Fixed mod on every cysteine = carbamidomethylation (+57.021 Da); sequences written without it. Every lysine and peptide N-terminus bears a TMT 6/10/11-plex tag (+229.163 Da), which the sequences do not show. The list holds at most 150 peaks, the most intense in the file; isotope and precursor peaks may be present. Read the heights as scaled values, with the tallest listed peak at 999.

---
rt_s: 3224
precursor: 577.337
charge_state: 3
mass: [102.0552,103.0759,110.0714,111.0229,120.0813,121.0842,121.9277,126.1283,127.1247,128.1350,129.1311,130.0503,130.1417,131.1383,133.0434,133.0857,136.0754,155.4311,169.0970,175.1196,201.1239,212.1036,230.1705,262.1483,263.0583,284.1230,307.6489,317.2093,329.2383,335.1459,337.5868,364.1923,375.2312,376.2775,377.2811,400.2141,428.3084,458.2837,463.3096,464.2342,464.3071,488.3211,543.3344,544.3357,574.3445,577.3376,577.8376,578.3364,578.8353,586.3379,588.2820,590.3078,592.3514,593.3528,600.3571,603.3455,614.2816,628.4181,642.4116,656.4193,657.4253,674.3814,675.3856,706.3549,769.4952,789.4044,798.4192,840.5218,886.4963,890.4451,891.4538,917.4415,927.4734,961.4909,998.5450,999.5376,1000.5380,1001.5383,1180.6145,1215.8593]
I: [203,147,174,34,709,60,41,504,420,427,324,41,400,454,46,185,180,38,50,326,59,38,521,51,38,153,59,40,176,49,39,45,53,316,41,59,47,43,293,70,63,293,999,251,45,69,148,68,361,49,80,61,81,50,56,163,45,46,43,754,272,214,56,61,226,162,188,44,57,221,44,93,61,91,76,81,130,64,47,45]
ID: VVDLLATDADIISR (confident, 99%)
Modified residues: only the fixed ones | Intensity explained: 59% | Bonds covered: 13 of 13 | Species: Homo sapiens
Labelled peaks:
mz,ion
543.3344,b3
656.4193,b4
230.1705,whole tag
126.1283,reporter
131.1383,reporter
128.1350,reporter
127.1247,reporter
130.1417,reporter
175.1196,y1
129.1311,reporter
488.3211,y4
657.4253,b4 13C
544.3357,b3 13C
769.4952,b5
890.4451,y8
674.3814,y6
329.2383,b1
603.3455,y5
789.4044,y7
961.4909,y9
577.3376,parent 3+
201.1239,int(IS)
675.3856,y6 13C
375.2312,y3
262.1483,y2
428.3084,b2
628.4181,a4
891.4538,y8 13C
840.5218,b6

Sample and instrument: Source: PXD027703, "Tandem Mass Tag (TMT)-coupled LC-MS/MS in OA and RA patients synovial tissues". The sample derives from Homo sapiens. Sample details: run type: fraction series; material: synovial tissue; mixed groups: rheumatoid arthritis pools and osteoarthritis pools; extract: high pH reversed-phase peptide fraction. The protease here was trypsin. Instrument = Q Exactive; fragmentation = HCD.